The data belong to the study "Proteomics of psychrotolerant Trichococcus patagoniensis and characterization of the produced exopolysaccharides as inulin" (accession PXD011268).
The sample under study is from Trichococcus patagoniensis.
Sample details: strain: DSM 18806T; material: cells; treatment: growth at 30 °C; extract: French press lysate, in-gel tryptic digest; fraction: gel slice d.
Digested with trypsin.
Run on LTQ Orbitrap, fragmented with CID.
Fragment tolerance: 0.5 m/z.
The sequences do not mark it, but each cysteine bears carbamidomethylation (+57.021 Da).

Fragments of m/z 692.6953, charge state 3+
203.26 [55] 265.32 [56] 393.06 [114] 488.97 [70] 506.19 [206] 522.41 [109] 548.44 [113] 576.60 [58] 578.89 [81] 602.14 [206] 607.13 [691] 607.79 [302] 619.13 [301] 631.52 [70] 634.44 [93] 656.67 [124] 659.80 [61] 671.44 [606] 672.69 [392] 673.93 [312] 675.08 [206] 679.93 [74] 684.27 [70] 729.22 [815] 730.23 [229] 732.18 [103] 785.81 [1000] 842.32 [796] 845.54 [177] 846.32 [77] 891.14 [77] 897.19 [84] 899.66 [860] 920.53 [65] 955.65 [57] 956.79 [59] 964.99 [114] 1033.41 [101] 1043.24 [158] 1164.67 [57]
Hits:
  M[Oxidation]MNLIIMGLPGAGKGTQAEK, probability 0.55
  MM[Oxidation]NLIIMGLPGAGKGTQAEK, probability 0.40
Too few site-determining ions to place the modification firmly.
Organism: Trichococcus patagoniensis
Fragment ions (best match):
m/z 393.06: b3
m/z 488.97: b4-NH3
m/z 506.19: b4
m/z 522.41: y11^2+
m/z 578.89: y12^2+
m/z 602.14: b5-NH3
m/z 607.13: y13^2+
m/z 619.13: b5
m/z 729.22: y15^2+
m/z 732.18: b6
m/z 785.81: y16^2+
m/z 842.32: y17^2+
m/z 899.66: y18^2+
m/z 920.53: b8
m/z 964.99: y19^2+
m/z 1033.41: b9
m/z 1043.24: y11